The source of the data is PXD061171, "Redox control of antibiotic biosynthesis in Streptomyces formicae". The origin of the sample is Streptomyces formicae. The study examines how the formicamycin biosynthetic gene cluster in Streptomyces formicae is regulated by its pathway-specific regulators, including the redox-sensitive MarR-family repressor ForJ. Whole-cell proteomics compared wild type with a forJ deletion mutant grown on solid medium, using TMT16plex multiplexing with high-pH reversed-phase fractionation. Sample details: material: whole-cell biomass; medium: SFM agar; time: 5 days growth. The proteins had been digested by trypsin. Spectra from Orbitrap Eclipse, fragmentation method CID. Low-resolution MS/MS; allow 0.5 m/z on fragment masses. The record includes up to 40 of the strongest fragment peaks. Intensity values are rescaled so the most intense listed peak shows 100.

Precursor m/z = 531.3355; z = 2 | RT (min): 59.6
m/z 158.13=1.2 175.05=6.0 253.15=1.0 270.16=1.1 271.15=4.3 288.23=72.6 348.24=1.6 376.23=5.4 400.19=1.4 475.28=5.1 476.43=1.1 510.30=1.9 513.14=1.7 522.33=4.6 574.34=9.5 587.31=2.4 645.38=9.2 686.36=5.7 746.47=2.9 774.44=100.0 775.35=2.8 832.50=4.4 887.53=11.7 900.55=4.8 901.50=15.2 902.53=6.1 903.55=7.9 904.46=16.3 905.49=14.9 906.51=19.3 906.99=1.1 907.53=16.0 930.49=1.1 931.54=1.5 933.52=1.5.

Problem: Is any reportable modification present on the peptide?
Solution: Yes, this peptide carries a TMTpro tag on the N-terminus.

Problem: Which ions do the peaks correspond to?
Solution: 175.05 is y1 +R | 288.23 is y2 +L | 587.31 is y5 +VAE | 686.36 is y6 +V | 376.23 is b1 +(+304.21)-A | 475.28 is b2 +V | 574.34 is b3 +V | 645.38 is b4 +A | 774.44 is b5 +E | 887.53 is b6 +L | 270.16 is y2-H2O | 271.15 is y2-NH3 | 348.24 is a1 | 746.47 is a5 | 522.33 is parent-H2O 2+ | 476.43 is b2 isotope | 775.35 is b5 isotope

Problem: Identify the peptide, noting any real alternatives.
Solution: (+304.21)-AVVAELR
Assignment confidence: 99%
Other contenders: n/a

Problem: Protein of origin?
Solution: Zinc-dependent metalloprotease (J4032_02545, A0ABY3WDA3), residues 36 to 42; number of other genes with the same peptide: 1.

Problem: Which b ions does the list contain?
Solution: b1, b2, b3, b4, b5 and b6.